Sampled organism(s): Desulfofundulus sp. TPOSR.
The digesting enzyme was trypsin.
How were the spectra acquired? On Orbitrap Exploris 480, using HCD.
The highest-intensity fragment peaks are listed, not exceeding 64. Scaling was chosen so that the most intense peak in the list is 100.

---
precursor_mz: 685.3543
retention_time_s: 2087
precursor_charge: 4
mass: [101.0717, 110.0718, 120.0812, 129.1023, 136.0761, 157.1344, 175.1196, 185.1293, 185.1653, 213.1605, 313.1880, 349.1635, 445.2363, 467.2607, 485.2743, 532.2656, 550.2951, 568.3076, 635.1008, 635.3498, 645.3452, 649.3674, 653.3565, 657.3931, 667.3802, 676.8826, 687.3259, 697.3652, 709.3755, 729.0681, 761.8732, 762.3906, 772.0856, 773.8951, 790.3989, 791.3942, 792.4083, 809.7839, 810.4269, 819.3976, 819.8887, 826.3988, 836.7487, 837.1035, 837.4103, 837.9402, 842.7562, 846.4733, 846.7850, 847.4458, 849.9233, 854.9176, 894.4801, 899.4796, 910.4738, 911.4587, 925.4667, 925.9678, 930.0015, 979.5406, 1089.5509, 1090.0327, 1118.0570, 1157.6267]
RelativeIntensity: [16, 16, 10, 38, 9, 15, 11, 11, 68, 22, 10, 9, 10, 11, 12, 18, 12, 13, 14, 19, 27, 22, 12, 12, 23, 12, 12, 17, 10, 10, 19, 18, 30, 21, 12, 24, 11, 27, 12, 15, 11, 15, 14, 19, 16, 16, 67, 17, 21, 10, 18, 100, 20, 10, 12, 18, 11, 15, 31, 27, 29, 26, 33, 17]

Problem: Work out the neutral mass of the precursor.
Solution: A neutral mass of 2737.388 Da follows from (m/z − 1.00728) × 4.

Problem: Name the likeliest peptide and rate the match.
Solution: VLPGHGPASTIGEEARYNPFLNGRW
Estimated confidence: 99%
Also possible: none

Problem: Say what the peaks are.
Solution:
532.2656 → y4+
645.3452 → y5+
792.4083 → y6+
445.2363 → y7++
697.3652 → y11++
761.8732 → y12++
826.3988 → y13++
854.9176 → y14++
911.4587 → y15++
1089.5509 → y19++
1118.0570 → y20++
791.3942 → y21+++
842.7562 → y23+++
213.1605 → b2+
925.4667 → b18++
899.4796 → b10-H2O+
185.1653 → a2+
349.1635 → internal PGHG
110.0718 → immonium H
120.0812 → immonium F
136.0761 → immonium Y
925.9678 → b18++ 13C